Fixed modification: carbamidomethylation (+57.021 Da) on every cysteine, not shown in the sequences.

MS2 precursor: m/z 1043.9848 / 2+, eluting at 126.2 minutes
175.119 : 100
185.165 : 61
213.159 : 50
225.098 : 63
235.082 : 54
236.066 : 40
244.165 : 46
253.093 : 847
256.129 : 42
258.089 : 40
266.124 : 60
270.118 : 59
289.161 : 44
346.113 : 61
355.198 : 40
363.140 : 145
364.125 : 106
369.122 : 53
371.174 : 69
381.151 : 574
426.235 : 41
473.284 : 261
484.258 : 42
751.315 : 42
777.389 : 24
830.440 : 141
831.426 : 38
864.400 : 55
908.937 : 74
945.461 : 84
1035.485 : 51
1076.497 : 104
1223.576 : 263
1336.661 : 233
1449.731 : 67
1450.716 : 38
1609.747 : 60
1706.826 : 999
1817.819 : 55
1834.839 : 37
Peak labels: y1 (175.119) | a2 (225.098) | b2-H2O (235.082) | b2 (253.093) | PC internal (258.089) | HQ internal (266.124) | y3 (289.161) | b3-H2O (363.140) | b3-NH3 (364.125) | PCI internal (371.174) | b3 (381.151) | y5 (473.284) | PCII internal (484.258) | b6 (751.315) | y8 (830.440) | b7 (864.400) | y16-H2O²⁺ (908.937) | y9 (945.461) | prec-NH3²⁺ (1035.485) | y10 (1076.497) | y11 (1223.576) | y12 (1336.661) | y13 (1449.731) | y14 (1609.747) | y15 (1706.826)
Match: DHQPCIIFMDEIDAIGGR
How sure: very high
Other possibilities: none
Modified residues: only the fixed ones
Formula: C89H139N25O29S2
Calculated monoisotopic mass: 2085.9612 Da
Precursor mass error: -2.9 ppm
Matched intensity: 87%
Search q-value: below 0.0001
Source protein: 26S proteasome regulatory subunit 10B (PSMC6, P62333)
Residues: 224-241
Organism: Homo sapiens
Precursor neutral mass: 2085.955 Da

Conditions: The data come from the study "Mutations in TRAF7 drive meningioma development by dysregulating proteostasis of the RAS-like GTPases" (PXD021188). Organism: Homo sapiens. Sample details: material: primary meningeal cells; extract: tryptic digest, total proteome. The protease used was trypsin. Measured on Q Exactive HF.